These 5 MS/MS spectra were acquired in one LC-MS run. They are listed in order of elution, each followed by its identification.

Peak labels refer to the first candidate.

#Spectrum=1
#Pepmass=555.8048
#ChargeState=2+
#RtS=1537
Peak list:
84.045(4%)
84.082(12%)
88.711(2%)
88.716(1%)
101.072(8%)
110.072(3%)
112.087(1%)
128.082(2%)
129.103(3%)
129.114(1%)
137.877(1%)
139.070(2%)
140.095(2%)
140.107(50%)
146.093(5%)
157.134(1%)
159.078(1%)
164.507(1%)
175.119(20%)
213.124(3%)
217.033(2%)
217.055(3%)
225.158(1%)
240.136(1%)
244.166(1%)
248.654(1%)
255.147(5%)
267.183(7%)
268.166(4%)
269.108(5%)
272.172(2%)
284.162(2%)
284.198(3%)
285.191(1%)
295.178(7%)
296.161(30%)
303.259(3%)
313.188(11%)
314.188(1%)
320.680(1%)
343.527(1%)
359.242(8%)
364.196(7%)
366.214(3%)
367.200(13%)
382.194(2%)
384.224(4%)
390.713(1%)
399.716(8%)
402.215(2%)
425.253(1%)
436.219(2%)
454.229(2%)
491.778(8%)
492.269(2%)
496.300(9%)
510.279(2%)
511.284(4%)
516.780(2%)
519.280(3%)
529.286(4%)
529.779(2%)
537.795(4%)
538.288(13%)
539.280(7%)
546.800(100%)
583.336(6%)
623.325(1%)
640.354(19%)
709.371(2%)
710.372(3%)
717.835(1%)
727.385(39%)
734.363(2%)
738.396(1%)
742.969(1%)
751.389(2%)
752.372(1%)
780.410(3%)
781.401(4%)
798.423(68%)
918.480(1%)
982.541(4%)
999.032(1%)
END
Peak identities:
* 84.045 = Q-NH3 immonium
* 101.072 = a1
* 110.072 = H immonium
* 112.087 = R-NH3 immonium
* 129.114 = R immonium
* 159.078 = AS internal
* 175.119 = y1
* 285.191 = a2
* 295.178 = b2-H2O
* 296.161 = b2-NH3
* 313.188 = b2
* 320.680 = y5^2+
* 359.242 = y2
* 364.196 = y6^2+
* 366.214 = b3-H2O
* 367.200 = b3-NH3
* 384.224 = b3
* 390.713 = y7-H2O^2+
* 399.716 = y7^2+
* 454.229 = b4-NH3
* 491.778 = y8^2+
* 496.300 = y3
* 546.800 = prec-H2O^2+
* 583.336 = y4
* 623.325 = y5-NH3
* 640.354 = y5
* 709.371 = y6-H2O
* 727.385 = y6
* 734.363 = b7-H2O
* 752.372 = b7
* 780.410 = y7-H2O
* 781.401 = y7-NH3
* 798.423 = y7
* 918.480 = b8-H2O
* 982.541 = y8
Ranked matches:
#1 QK[Propionyl]ASGSHK[Propionyl]R (probable)
Protein: Phosphatidylethanolamine N-methyltransferase (PEMT, Q9UBM1)

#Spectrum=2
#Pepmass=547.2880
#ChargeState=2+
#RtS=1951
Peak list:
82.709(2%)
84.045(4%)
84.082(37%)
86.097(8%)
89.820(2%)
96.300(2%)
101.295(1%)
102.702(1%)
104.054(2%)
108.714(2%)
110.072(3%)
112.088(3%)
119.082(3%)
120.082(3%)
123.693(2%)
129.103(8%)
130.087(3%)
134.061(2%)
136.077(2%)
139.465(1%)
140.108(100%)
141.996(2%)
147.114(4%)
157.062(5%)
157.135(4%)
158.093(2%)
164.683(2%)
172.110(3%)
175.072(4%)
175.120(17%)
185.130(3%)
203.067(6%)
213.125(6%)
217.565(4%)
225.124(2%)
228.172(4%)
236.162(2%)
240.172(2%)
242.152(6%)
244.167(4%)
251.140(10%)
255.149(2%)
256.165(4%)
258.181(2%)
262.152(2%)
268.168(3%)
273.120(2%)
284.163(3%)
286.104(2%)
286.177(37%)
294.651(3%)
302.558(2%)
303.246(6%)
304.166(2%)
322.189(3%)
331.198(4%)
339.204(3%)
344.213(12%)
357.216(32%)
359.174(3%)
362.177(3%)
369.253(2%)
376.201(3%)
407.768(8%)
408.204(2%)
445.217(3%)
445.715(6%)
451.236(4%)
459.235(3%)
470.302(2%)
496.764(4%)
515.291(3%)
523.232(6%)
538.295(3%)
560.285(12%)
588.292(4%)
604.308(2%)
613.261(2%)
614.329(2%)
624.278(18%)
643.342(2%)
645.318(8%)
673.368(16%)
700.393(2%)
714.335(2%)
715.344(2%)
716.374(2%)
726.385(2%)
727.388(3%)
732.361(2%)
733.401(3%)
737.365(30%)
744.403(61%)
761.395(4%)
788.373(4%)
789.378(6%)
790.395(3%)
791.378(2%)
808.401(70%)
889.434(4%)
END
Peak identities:
* 86.097 = L/I immonium
* 104.054 = M immonium
* 112.088 = R-NH3 immonium
* 158.093 = y1-NH3
* 175.120 = y1
* 258.181 = a2
* 262.152 = y2
* 268.168 = b2-H2O
* 286.177 = b2
* 339.204 = b3-H2O
* 357.216 = b3
* 369.253 = K[Propionyl]AL internal
* 408.204 = b7-NH3^2+
* 459.235 = y4-CH4SO
* 470.302 = b4
* 496.764 = y8^2+
* 515.291 = prec-CH4SO^2+
* 523.232 = y4
* 560.285 = y5-CH4SO
* 624.278 = y5
* 673.368 = y6-CH4SO
* 737.365 = y6
* 744.403 = y7-CH4SO
* 790.395 = y7-H2O
* 791.378 = y7-NH3
* 808.401 = y7
Ranked matches:
#1 TK[Propionyl]ALTNM[Oxidation]SR (probable)
Protein: Polymerase delta-interacting protein 3 (POLDIP3, Q9BY77)

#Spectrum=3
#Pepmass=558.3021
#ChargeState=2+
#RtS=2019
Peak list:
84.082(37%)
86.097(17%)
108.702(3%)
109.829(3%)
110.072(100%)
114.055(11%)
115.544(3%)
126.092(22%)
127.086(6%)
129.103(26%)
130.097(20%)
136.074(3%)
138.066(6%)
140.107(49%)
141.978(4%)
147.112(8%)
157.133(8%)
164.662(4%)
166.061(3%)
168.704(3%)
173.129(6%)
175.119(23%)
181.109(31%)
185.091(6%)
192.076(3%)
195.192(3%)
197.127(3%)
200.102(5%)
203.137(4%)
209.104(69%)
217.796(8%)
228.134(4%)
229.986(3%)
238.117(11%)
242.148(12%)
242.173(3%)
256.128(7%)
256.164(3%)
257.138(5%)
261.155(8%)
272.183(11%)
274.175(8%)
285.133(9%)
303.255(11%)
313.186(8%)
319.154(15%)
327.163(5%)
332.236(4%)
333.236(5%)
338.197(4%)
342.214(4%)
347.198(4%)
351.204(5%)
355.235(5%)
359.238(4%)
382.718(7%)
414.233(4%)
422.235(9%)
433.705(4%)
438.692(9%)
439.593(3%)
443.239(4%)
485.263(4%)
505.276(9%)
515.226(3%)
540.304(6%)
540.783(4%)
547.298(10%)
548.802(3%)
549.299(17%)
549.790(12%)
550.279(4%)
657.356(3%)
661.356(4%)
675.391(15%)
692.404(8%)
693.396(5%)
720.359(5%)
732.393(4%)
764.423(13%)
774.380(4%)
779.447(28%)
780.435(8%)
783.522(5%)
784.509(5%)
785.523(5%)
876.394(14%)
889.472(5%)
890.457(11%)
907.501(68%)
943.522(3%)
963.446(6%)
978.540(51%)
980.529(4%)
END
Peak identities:
* 86.097 = L/I immonium
* 110.072 = H immonium
* 136.074 = Y immonium
* 175.119 = y1
* 181.109 = a2
* 200.102 = AQ internal
* 209.104 = b2
* 319.154 = b3-H2O
* 338.197 = y5-NH3^2+
* 342.214 = y2-NH3
* 359.238 = y2
* 549.299 = prec-H2O^2+
* 549.790 = prec-NH3^2+
* 675.391 = y5-NH3
* 692.404 = y5
* 779.447 = y6
* 907.501 = y7
* 978.540 = y8
Ranked matches:
#1 HAQSGYLK[Propionyl]R (probable)
Protein: Syntaxin-16 (STX16, O14662)

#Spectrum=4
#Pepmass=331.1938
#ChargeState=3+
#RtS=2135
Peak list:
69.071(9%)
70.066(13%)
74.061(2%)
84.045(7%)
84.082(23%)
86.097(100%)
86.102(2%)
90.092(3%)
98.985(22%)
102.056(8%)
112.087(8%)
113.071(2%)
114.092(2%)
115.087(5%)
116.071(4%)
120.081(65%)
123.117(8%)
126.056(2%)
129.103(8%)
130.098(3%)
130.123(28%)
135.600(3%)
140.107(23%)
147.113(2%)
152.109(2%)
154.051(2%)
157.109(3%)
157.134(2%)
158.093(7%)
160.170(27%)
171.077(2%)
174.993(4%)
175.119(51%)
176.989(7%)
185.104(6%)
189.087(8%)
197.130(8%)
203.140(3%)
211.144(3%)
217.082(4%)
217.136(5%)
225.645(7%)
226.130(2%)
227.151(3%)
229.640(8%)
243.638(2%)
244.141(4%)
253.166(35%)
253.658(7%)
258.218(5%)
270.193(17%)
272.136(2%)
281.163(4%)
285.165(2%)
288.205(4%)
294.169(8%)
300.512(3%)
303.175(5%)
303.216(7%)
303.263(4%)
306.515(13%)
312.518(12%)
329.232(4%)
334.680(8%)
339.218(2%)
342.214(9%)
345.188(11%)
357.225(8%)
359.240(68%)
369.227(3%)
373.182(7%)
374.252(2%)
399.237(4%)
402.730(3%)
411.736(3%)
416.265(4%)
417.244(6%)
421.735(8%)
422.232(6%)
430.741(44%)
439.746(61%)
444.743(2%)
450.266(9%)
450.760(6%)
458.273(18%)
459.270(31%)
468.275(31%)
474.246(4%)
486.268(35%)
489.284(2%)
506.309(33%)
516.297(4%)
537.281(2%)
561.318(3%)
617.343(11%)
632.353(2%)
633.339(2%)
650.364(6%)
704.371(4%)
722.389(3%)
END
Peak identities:
* 84.045 = E-H2O immonium
* 86.097 = L/I immonium
* 102.056 = E immonium
* 112.087 = R-NH3 immonium
* 120.081 = F immonium
* 135.600 = b2^2+
* 157.109 = y1-H2O
* 158.093 = y1-NH3
* 175.119 = y1
* 189.087 = SE-CO internal
* 217.082 = SE internal
* 226.130 = RS-H2O internal
* 243.638 = b4^2+
* 244.141 = RS internal
* 253.166 = b2-NH3
* 253.658 = y3^2+
* 270.193 = b2
* 329.232 = a3
* 339.218 = b3-H2O
* 342.214 = y2-NH3
* 357.225 = b3
* 359.240 = y2
* 373.182 = RSE internal
* 430.741 = y6-H2O^2+
* 439.746 = y6^2+
* 458.273 = a4
* 486.268 = b4
* 489.284 = y3-NH3
* 506.309 = y3
* 617.343 = y4-H2O
* 633.339 = b5
* 704.371 = y5-H2O
* 722.389 = y5
Ranked matches:
#1 IRSEFK[Propionyl]R (probable)

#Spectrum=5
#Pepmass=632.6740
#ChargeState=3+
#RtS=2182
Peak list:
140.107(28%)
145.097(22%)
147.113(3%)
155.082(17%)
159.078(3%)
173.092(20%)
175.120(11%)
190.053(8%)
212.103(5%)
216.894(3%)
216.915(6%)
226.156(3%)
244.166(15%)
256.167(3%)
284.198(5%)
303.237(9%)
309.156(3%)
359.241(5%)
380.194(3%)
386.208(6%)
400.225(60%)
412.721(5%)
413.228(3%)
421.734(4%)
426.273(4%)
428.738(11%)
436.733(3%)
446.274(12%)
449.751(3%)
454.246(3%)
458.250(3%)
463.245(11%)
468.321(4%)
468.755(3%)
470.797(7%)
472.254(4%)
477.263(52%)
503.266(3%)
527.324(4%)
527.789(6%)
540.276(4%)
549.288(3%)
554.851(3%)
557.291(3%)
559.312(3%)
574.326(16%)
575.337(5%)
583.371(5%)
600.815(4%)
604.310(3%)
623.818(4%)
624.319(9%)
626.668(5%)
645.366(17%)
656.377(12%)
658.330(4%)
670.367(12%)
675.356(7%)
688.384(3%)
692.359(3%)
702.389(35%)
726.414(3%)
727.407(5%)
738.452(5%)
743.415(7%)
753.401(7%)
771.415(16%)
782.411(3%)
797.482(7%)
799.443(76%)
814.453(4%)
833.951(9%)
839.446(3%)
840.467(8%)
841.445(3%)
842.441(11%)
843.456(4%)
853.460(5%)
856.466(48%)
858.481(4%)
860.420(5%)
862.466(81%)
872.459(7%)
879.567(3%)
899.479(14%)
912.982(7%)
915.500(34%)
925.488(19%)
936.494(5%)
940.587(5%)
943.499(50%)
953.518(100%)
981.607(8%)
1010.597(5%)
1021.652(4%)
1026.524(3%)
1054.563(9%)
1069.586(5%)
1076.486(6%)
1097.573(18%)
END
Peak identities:
* 145.097 = a2
* 155.082 = b2-H2O
* 159.078 = TG internal
* 173.092 = b2
* 175.120 = y1
* 212.103 = b3-H2O
* 309.156 = PGPG internal
* 359.241 = y3
* 380.194 = PGPGA internal
* 400.225 = y8^2+
* 412.721 = b8-H2O^2+
* 421.734 = b8^2+
* 428.738 = y9^2+
* 446.274 = y4
* 463.245 = b9-H2O^2+
* 468.755 = y10-NH3^2+
* 472.254 = b9^2+
* 477.263 = y10^2+
* 527.789 = y11^2+
* 540.276 = b11-H2O^2+
* 549.288 = b11^2+
* 574.326 = y5
* 626.668 = prec-H2O^3+
* 645.366 = y6
* 658.330 = b7
* 670.367 = y13^2+
* 702.389 = y7
* 782.411 = y8-NH3
* 799.443 = y8
* 814.453 = a8
* 833.951 = y16^2+
* 839.446 = y9-NH3
* 842.441 = b8
* 853.460 = y17-H2O^2+
* 856.466 = y9
* 862.466 = y17^2+
* 912.982 = y18^2+
* 915.500 = a9
* 925.488 = b9-H2O
* 936.494 = y10-NH3
* 943.499 = b9
* 953.518 = y10
* 1054.563 = y11
* 1097.573 = b11
Ranked matches:
#1 ATGGNRTK[Propionyl]TPGPGAQSALR (probable)
Protein: Small ribosomal subunit protein uS11 (RPS14, P62263)

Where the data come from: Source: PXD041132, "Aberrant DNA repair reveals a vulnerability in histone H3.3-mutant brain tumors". Species sampled: Homo sapiens. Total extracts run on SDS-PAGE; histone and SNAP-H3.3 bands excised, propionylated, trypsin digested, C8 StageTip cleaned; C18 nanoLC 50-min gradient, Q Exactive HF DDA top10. Sample details: strain: U2OS; material: cells (histone gel bands from total extract). Peptides were generated by digestion with trypsin. For these measurements the instrument was Q Exactive HF and fragmentation was done by HCD.